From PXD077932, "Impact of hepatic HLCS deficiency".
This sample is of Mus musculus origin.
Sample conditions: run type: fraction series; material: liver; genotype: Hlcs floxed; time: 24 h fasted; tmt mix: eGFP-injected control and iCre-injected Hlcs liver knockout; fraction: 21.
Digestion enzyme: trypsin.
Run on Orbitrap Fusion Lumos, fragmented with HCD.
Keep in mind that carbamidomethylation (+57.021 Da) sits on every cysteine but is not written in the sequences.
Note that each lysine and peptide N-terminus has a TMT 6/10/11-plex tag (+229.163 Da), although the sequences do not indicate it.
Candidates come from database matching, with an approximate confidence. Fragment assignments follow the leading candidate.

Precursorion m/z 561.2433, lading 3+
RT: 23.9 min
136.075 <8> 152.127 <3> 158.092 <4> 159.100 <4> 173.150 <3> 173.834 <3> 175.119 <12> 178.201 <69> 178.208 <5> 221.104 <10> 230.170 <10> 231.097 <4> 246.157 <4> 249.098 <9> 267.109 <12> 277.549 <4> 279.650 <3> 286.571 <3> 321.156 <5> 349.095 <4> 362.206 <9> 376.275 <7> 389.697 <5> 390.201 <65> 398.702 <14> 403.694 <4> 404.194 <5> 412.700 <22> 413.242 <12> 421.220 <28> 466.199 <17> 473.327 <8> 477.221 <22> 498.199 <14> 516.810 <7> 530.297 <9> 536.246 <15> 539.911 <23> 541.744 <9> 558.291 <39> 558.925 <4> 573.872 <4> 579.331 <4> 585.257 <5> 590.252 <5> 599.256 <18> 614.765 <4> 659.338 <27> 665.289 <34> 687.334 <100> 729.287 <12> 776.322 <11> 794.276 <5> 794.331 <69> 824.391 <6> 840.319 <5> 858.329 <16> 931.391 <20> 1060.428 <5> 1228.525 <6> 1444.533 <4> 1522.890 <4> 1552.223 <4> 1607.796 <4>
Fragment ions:
m/z 175.119: y1
m/z 729.287: y5
m/z 858.329: y6
m/z 498.199: y7^2
m/z 390.201: b1
m/z 558.291: b3
m/z 687.334: b4
m/z 824.391: b5
m/z 412.700: b5^2
m/z 477.221: b6^2
m/z 541.744: b7^2
m/z 599.256: b8^2
m/z 158.092: y1-17
m/z 321.156: y2-17
m/z 421.220: y3-64
m/z 536.246: y4-64
m/z 665.289: y5-64
m/z 794.331: y6-64
m/z 840.319: y6-18
m/z 931.391: y7-64
m/z 466.199: y7-64^2
m/z 1060.428: y8-64
m/z 1228.525: y10-64
m/z 403.694: b5-18^2
m/z 590.252: b8-18^2
m/z 362.206: a1
m/z 530.297: a3
m/z 659.338: a4
m/z 539.911: precursor-64^3
m/z 249.098: EH-18 internal
m/z 267.109: EH internal
m/z 136.075: Imm-Y
m/z 230.170: intact tag
Sequences that fit:
#1 CPAEHEEDM(ox)YR - 99%
Modifications: oxidation on M9
Molecular formula: C66[13C]4H105N18[15N]O25S2
Backbone bonds with an ion: 8 of 10
From protein: Ubiquitin thioesterase otulin (Otulin, Q3UCV8)
Protein's organism: Mus musculus
Order not shown by the fragments: P2-A3, M9-Y10